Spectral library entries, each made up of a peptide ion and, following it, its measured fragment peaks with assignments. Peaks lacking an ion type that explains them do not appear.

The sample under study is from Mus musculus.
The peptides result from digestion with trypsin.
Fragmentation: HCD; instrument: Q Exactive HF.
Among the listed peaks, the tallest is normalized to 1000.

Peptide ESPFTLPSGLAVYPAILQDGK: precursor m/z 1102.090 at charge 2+
120.08 159 "immonium F"
129.10 158 "y1-H2O"
185.09 61 "internal SP"
204.13 56 "y2"
217.13 148 "internal PF-CO"
245.13 135 "internal PF"
296.12 97 "b3-H2O"
319.16 60 "y3"
328.17 573 "internal PFT-H2O"
332.16 77 "internal SPF"
346.18 275 "internal PFT"
426.23 119 "internal PSGLA"
447.22 98 "y4"
459.26 87 "internal PFTL"
525.30 133 "internal PSGLAV"
544.24 221 "b5-H2O"
560.30 183 "y5"
562.25 96 "b5"
638.36 84 "internal PAILQD"
657.32 317 "b6-H2O"
673.39 62 "y6"
675.33 162 "b6"
841.48 763 "y8"
1004.54 401 "y9"
1174.65 167 "y11"
1344.76 79 "y13"
1431.77 79 "y14"
1510.81 54 "y15-H2O"
1511.80 54 "y15-NH3"
1528.84 1000 "y15"
Match confidence: very strong

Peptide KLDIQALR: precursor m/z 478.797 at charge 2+
158.09 111 "y1-NH3"
175.12 502 "y1"
288.20 122 "y2"
470.29 132 "precursor-NH3++"
487.30 148 "y4"
600.38 429 "y5"
715.41 1000 "y6"
828.50 713 "y7"
Match confidence: very strong

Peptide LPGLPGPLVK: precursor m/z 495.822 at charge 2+
127.09 32 "internal PG-CO"
129.10 107 "y1-H2O"
130.09 82 "y1-NH3"
147.11 132 "y1"
155.08 408 "internal PG"
183.15 127 "a2"
211.14 88 "b2"
240.17 86 "a3"
246.18 41 "y2"
268.17 463 "b3"
305.70 44 "y6++"
353.25 164 "a4"
365.22 124 "internal PGLP"
381.25 52 "b4"
439.28 378 "y9++"
456.32 56 "y4"
464.29 164 "internal PGPLV"
513.34 54 "y5"
610.39 1000 "y6"
632.37 32 "b7"
723.48 55 "y7"
780.50 262 "y8"
877.56 130 "y9"
Match confidence: very strong

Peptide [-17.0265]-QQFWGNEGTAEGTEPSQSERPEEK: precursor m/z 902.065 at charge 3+
120.08 872 "immonium F"
129.10 287 "y1-H2O"
147.11 153 "y1"
159.09 1000 "immonium W"
240.10 432 "b2"
306.16 175 "internal FW-CO"
334.16 240 "internal FW"
387.17 535 "b3"
502.24 169 "y4"
545.25 324 "a4"
573.25 460 "b4"
593.79 457 "y10++"
630.26 169 "b5"
737.35 338 "y13++"
837.38 259 "y15++"
873.35 192 "b7"
874.43 205 "y7"
916.42 485 "y17++"
971.92 143 "y18-H2O++"
980.93 131 "y18++"
981.44 222 "y18++ M+1"
1037.97 176 "y19++"
1057.47 187 "y20-H2O++"
1066.48 745 "y20++"
1159.50 128 "y21++"
1186.57 775 "y10"
1315.59 166 "y11"
1473.69 295 "y13"
Match confidence: very strong